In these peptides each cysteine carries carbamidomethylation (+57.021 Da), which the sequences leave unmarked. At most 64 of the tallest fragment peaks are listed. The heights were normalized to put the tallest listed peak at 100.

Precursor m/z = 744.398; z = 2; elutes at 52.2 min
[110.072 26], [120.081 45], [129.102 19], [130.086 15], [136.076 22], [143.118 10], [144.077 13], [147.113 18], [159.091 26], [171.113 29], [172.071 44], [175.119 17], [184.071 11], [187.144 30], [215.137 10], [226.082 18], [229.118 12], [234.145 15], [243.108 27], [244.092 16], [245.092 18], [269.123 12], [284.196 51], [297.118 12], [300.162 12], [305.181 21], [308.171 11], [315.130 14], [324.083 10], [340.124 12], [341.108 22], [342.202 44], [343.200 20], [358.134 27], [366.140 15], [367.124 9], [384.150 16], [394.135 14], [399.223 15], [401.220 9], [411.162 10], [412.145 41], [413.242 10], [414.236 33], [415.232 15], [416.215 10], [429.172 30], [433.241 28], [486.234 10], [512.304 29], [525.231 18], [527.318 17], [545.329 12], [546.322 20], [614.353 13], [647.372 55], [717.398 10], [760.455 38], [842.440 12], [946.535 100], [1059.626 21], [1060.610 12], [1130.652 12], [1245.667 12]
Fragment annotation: 147.113 (y1) | 234.145 (y2) | 305.181 (y3) | 433.241 (y4) | 546.322 (y5) | 647.372 (y6) | 760.455 (y7) | 946.535 (y8) | 1059.626 (y9) | 1130.652 (y10) | 172.071 (b2) | 243.108 (b3) | 358.134 (b4) | 429.172 (b5) | 129.102 (y1-18) | 130.086 (y1-17) | 415.232 (y4-18) | 416.215 (y4-17) | 226.082 (b3-17) | 340.124 (b4-18) | 341.108 (b4-17) | 411.162 (b5-18) | 412.145 (b5-17) | 525.231 (b6-17) | 144.077 (a2) | 187.144 (int IT-28) | 215.137 (int IT) | 244.092 (int GAD) | 315.130 (int GADA) | 343.200 (int TLQ) | 401.220 (int WIT) | 414.236 (int TLQA) | 486.234 (int DAIW) | 159.091 (Imm-W)
Peptide candidates:
#1 NGADAIWITLQASK (confidence 99%)
Molecular formula: C66H106N18O21
Calculated monoisotopic mass: 1486.7780 Da
Explained intensity: 60%
Backbone bonds with an ion: 12 of 13
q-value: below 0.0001
Observed mass: 1486.781 Da
Residues the ladder does not order: N1-G2

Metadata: Cleaved with trypsin. Peptides were fragmented with HCD and the spectra were recorded on Q Exactive.